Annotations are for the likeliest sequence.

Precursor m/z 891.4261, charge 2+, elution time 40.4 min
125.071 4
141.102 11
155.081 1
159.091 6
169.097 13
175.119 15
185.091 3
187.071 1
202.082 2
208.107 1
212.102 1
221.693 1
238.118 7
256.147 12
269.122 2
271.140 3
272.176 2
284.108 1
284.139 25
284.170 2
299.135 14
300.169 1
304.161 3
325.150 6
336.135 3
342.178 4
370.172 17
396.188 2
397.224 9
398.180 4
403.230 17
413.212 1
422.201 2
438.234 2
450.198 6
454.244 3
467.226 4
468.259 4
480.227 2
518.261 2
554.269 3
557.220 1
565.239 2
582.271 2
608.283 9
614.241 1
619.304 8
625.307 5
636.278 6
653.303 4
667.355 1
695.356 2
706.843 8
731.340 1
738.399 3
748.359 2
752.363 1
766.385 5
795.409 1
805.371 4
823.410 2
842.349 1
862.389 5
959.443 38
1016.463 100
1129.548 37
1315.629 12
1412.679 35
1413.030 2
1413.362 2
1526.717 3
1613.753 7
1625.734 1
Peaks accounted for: {"y1 +R": 175.12, "y2 +E": 304.16, "y3 +V": 403.23, "y4 +D": 518.26, "y5 +T": 619.30, "y7 +GE": 805.37, "y8 +G": 862.39, "y9 +P": 959.44, "y9 2+": 480.23, "y10 +G": 1016.46, "y11 +L": 1129.55, "y12 +W": 1315.63, "y13 +P": 1412.68, "y13 2+": 706.84, "y14 +N": 1526.72, "y15 +S": 1613.75, "b2 +AP": 169.10, "b4 +SN": 370.17, "b5 +P": 467.23, "b6 +W": 653.30, "b7 +L": 766.39, "b8 +G": 823.41, "b3-H2O": 238.12, "b5-NH3": 450.20, "b6-NH3": 636.28, "a2": 141.10, "a4": 342.18, "a6": 625.31, "a8": 795.41, "internal GP": 155.08, "internal PS": 185.09, "internal GE": 187.07, "internal SN": 202.08, "internal NP": 212.10, "internal PW-CO": 256.15, "internal GPGG": 269.12, "internal WL-CO": 272.18, "internal PW": 284.14, "internal PSN": 299.14, "internal WL": 300.17, "internal PSNP": 396.19, "internal PWL": 397.22, "internal NPW": 398.18, "internal PWLG": 454.24, "internal PGGETD": 557.22, "internal PSNPW": 582.27, "internal PSNPWL": 695.36, "immonium W": 159.09}
Top candidate: APSNPWLGPGGETDVER
How sure: 99%
Calculated monoisotopic mass: 1780.8380 Da; Error: -0.2 ppm; Cleavages seen: 14 of 16; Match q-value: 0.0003; Precursor neutral mass: 1780.838 Da; Stretches of unproven order: A1-P2, G11-E12

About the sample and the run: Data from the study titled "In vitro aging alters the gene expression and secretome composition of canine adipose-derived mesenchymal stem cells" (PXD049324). The biological material was derived from Canis lupus familiaris. The sample: strain: adipose-derived mesenchymal stem cells; material: secretome (conditioned culture medium); health: healthy donor; medium: serum-free DMEM low glucose, 48 h; extract: TCA/deoxycholate protein precipitation, trypsin digest. Digestion was done with trypsin. Source instrument: Q Exactive Plus.